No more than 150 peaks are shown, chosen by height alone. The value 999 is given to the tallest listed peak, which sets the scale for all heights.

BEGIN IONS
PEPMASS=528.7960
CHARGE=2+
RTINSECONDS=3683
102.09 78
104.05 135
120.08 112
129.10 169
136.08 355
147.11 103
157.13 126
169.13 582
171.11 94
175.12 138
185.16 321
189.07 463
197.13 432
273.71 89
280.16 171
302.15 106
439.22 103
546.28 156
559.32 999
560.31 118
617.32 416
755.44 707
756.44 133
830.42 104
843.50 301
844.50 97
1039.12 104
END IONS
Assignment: MGLPVPVTSR
Match confidence: very likely
Runners-up: nothing close
PTMs: none
Theoretical neutral mass: 1055.5798 Da
Error: -2.2 ppm
Share of listed intensity explained: 59%
Cleavages seen: 4 of 9
Residues the ladder does not order: M1-G2, P4-V5, P6-S9
Fragment ions:
559.32: y5+
755.44: y7+
169.13: internal-PV-CO
189.07: b2+
197.13: internal-PV
280.16: y5++
175.12: y1+
104.05: imm. M
756.44: y7+ M+1
302.15: b3+
171.11: internal-GL

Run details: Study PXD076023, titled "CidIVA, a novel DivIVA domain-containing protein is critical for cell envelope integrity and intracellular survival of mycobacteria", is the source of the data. Conditions of this sample: organism: Mycobacterium smegmatis; material: cell lysate immunoprecipitate; treatment: anti-FLAG pull-down; time: 12 h growth. Proteins were digested with trypsin. Instrument: orbitrap (fragmentation by HCD).